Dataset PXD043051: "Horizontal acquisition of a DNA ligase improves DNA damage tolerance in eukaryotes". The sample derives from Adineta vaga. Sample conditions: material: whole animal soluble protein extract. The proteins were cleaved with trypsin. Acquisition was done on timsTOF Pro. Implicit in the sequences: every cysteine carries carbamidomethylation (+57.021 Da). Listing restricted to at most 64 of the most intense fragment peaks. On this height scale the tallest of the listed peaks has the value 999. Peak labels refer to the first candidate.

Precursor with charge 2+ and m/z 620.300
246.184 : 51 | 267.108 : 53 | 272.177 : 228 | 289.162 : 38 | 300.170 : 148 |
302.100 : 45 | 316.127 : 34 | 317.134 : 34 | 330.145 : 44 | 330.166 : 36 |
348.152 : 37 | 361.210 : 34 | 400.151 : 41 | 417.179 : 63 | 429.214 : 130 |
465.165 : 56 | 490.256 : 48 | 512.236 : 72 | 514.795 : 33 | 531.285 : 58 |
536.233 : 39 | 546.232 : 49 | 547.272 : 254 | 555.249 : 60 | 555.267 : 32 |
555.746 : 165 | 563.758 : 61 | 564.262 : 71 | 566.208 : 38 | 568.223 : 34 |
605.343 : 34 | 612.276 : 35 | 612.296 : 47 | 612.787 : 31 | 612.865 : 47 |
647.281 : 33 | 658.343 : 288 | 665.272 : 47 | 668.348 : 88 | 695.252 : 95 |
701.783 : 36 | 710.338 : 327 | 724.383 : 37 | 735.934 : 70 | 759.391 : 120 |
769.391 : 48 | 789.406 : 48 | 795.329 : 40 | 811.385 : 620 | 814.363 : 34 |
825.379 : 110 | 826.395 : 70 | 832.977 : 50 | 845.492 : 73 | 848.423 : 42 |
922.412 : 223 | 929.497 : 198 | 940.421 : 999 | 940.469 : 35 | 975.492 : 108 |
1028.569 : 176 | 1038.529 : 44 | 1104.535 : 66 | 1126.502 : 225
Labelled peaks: 246.184 (y2+); 361.210 (y3+); 490.256 (y4+); 547.272 (y5+); 710.338 (y6+); 811.385 (y7+); 940.421 (y8+); 1126.502 (y9+); 563.758 (y9++); 300.170 (b2+); 429.214 (b3+); 922.412 (y8-H2O+); 555.249 (y9-NH3++); 272.177 (a2+); 302.100 (internal-GED); 316.127 (internal-WE); 417.179 (internal-WET); 465.165 (internal-YGED); 564.262 (y9++ isotope)
Candidate: LWETYGEDVK (0.99)
Matched intensity: 55%; Bond coverage: 8 of 9; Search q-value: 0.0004; Order not shown by the fragments: V9-K10